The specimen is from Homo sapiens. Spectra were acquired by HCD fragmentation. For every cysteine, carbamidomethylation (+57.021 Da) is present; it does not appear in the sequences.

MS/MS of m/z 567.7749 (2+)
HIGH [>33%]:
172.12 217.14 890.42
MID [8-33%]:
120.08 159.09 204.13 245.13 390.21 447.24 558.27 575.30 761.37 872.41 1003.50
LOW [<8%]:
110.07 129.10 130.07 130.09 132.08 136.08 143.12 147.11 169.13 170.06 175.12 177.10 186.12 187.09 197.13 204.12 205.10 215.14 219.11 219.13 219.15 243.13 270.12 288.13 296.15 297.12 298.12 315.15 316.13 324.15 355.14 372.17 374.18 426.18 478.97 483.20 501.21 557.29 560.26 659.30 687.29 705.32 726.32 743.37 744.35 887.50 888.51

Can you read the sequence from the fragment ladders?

The neutral mass of the precursor (m/z 567.7749, 2+) is 1133.535 Da.

y series from the C-terminal end, starting value H2O + H+ (19.018):
y1 147.11: +128.09 = K
y2 204.13: +57.02 = G
y3 390.21: +186.08 = W
y4 447.24: +57.03 = G
y5 575.30: +128.06 = Q
y6 761.37: +186.07 = W
y7 890.42: +129.05 = E
y8 1003.50: +113.08 = L/I
From the final y ion to the whole peptide (MH+): 131.04 = M

Reading the b ions from the N-terminus, with a proton (1.007) as the start:
b2 245.13: +244.12 = a gap, perhaps F + P, or L/I + M
b3 374.18: +129.05 = E
b4 560.26: +186.08 = W

Peptide matched to the spectrum: MIEWQGWGK, computed mass 1133.533 Da. These steps cannot tell L from I.

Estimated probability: 99%
Fragment annotation:
| m/z | ion |
|---|---|
| 129.10 | y1-H2O |
| 130.09 | y1-NH3 |
| 147.11 | y1 |
| 159.09 | immonium W |
| 186.12 | y2-H2O |
| 204.13 | y2 |
| 215.14 | int. IE-CO |
| 217.14 | a2 |
| 243.13 | int. IE |
| 245.13 | b2 |
| 288.13 | int. EW-CO |
| 298.12 | int. EW-H2O |
| 315.15 | int. WQ |
| 316.13 | int. EW |
| 372.17 | int. WQG |
| 374.18 | b3 |
| 390.21 | y3 |
| 447.24 | y4 |
| 501.21 | int. EWQG |
| 558.27 | y5-NH3 |
| 560.26 | b4 |
| 575.30 | y5 |
| 744.35 | y6-NH3 |
| 761.37 | y6 |
| 872.41 | y7-H2O |
| 890.42 | y7 |
| 1003.50 | y8 |